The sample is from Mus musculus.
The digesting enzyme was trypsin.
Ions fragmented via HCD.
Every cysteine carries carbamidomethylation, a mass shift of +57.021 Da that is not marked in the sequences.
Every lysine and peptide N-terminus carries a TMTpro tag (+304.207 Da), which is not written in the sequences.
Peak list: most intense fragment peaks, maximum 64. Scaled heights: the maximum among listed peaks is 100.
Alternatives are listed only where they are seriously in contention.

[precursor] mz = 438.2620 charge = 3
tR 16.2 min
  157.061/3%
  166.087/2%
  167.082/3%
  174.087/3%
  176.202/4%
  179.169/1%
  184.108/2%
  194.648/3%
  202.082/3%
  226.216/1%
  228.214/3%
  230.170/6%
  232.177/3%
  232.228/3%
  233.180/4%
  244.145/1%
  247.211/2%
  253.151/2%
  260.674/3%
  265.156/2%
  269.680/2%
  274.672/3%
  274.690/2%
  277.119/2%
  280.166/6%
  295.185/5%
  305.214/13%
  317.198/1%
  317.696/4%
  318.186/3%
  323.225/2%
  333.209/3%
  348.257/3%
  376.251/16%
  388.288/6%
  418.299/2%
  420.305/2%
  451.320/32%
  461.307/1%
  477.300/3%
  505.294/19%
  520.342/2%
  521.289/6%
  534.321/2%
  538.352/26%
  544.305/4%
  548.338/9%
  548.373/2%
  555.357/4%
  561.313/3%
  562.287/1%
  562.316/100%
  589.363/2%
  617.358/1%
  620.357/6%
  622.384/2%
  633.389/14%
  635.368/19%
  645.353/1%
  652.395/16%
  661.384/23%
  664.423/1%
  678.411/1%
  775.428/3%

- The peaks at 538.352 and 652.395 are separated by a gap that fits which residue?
  The separation is 114.043, consistent with asparagine (N) at residue mass 114.043.

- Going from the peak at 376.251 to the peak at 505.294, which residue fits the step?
  Observed difference: 129.043. Matching residue: glutamate (E). Residue mass: 129.043.

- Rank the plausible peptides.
  - AEGVNSK (95%)

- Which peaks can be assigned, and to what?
  174.087  int NS-CO
202.082  int NS
260.674  y2-H2O++
269.680  y2++
305.214  intact tag
317.696  y3-H2O++
318.186  y3-NH3++
348.257  a1+
376.251  b1+
451.320  y1+
477.300  a2+
505.294  b2+
520.342  y2-H2O+
534.321  a3+
538.352  y2+
544.305  b3-H2O+
562.316  b3+
633.389  a4+
635.368  y3-NH3+
652.395  y3+
661.384  b4+
775.428  b5+